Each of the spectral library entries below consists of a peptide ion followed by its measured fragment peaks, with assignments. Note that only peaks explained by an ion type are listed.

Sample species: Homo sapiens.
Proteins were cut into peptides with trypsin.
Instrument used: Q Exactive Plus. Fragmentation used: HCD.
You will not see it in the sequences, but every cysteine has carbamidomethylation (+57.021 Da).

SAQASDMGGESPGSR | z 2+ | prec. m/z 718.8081
101.07 / 100% (imm. Q)
102.06 / 11% (imm. E)
112.09 / 13% (imm. R-NH3)
131.08 / 31% (a2)
155.08 / 10% (int. PG)
158.09 / 9% (y1-NH3)
159.08 / 50% (b2)
175.12 / 67% (y1)
187.07 / 10% (int. GE)
200.10 / 26% (int. AQ)
262.15 / 17% (y2)
269.12 / 7% (b3-H2O)
287.13 / 54% (b3)
319.17 / 8% (y3)
358.17 / 23% (b4)
399.20 / 15% (y4-NH3)
402.16 / 11% (int. QASD)
416.22 / 47% (y4)
503.26 / 47% (y5)
630.76 / 20% (y13-H2O 2+)
632.30 / 16% (y6)
689.32 / 33% (y7)
709.80 / 9% (parent-H2O 2+)
746.34 / 97% (y8)
877.38 / 71% (y9)
992.41 / 49% (y10)
1079.44 / 96% (y11)
1150.48 / 81% (y12)
How sure: near certain

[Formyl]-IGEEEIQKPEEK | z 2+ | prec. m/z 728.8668
101.07 / 8% (imm. Q)
102.06 / 61% (imm. E)
114.09 / 9% (a1)
129.10 / 62% (y1-H2O)
130.09 / 32% (y1-NH3)
142.09 / 8% (b1)
147.11 / 48% (y1)
199.11 / 23% (b2)
258.14 / 38% (y2-H2O)
276.16 / 32% (y2)
300.16 / 15% (a3)
310.14 / 10% (b3-H2O)
316.11 / 12% (int. GEE)
328.15 / 40% (b3)
356.14 / 14% (int. PEE)
371.19 / 8% (y6-NH3 2+)
439.18 / 12% (b4-H2O)
457.19 / 42% (b4)
484.24 / 15% (y4-H2O)
500.24 / 7% (int. EEIQ)
502.25 / 100% (y4)
565.29 / 11% (y9 2+)
568.22 / 22% (b5-H2O)
586.24 / 24% (b5)
630.35 / 30% (y5)
719.85 / 9% (parent-H2O 2+)
741.37 / 17% (y6-NH3)
758.40 / 25% (y6)
871.49 / 24% (y7)
1000.52 / 25% (y8)
1129.56 / 16% (y9)
How sure: very likely

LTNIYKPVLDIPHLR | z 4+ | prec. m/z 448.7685
110.07 / 10% (imm. H)
136.08 / 23% (imm. Y)
175.12 / 27% (y1)
187.14 / 23% (a2)
197.13 / 19% (b2-H2O)
213.14 / 8% (y3 2+)
215.14 / 9% (b2)
261.66 / 29% (y4 2+)
288.20 / 8% (y2)
310.21 / 6% (int. PVL)
311.17 / 6% (b3-H2O)
318.20 / 6% (y5 2+)
328.19 / 4% (int. VLD)
329.18 / 9% (b3)
408.24 / 5% (y3-NH3)
425.26 / 22% (y3)
505.29 / 5% (y4-NH3)
522.31 / 100% (y4)
530.32 / 11% (y9 2+)
635.40 / 24% (y5)
716.40 / 7% (b6-NH3)
750.42 / 20% (y6)
863.51 / 21% (y7)
962.57 / 5% (y8)
1059.63 / 19% (y9)
How sure: near certain

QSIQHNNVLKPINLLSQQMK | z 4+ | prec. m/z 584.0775
101.07 / 35% (a1)
110.07 / 61% (imm. H)
129.10 / 100% (y1-H2O)
130.09 / 26% (y1-NH3)
147.11 / 46% (y1)
198.09 / 9% (b2-H2O)
216.10 / 14% (b2)
278.15 / 8% (y2)
325.19 / 15% (int. PIN)
344.16 / 15% (int. SQQ)
345.67 / 9% (b6-H2O 2+)
402.69 / 9% (b7-H2O 2+)
406.21 / 9% (y3)
439.23 / 12% (b4-H2O)
534.27 / 9% (y4)
576.29 / 10% (b5-H2O)
586.33 / 6% (y10 2+)
621.30 / 56% (y5)
641.85 / 7% (y11-NH3 2+)
691.32 / 8% (b6-NH3)
734.39 / 29% (y6)
791.94 / 7% (b14-NH3 2+)
805.36 / 13% (b7-NH3)
904.42 / 12% (b8-NH3)
1016.53 / 7% (b9-H2O)
1017.51 / 11% (b9-NH3)
1034.54 / 7% (b9)
1171.64 / 9% (y10)
1172.64 / 9% (y10 iso1)
How sure: near certain